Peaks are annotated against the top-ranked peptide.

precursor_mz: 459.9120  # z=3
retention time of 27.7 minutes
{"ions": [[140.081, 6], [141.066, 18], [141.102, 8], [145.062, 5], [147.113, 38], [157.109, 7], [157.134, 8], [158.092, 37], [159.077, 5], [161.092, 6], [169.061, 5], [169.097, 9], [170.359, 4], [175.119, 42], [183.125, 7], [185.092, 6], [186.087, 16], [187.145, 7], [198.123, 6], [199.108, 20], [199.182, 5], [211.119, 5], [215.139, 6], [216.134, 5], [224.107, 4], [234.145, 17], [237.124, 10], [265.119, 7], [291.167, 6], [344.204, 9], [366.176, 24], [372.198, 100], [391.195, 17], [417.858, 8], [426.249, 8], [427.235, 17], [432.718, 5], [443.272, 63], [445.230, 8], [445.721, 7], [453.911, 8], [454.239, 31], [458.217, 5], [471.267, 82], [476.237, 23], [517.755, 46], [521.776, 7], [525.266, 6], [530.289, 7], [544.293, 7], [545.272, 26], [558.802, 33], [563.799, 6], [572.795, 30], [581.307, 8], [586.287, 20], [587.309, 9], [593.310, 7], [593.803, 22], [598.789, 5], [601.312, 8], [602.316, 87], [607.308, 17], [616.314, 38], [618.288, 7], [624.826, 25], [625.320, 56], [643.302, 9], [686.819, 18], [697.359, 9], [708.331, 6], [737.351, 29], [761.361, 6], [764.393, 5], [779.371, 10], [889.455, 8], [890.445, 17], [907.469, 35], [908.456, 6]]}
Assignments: nothing assigned
Possible peptides: unidentified
Neutral mass: 1376.714 Da

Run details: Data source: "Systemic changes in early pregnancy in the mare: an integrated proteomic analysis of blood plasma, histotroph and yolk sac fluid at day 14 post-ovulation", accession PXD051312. Taxonomy: Equus caballus. Protease: trypsin. The peptide ions were fragmented by HCD.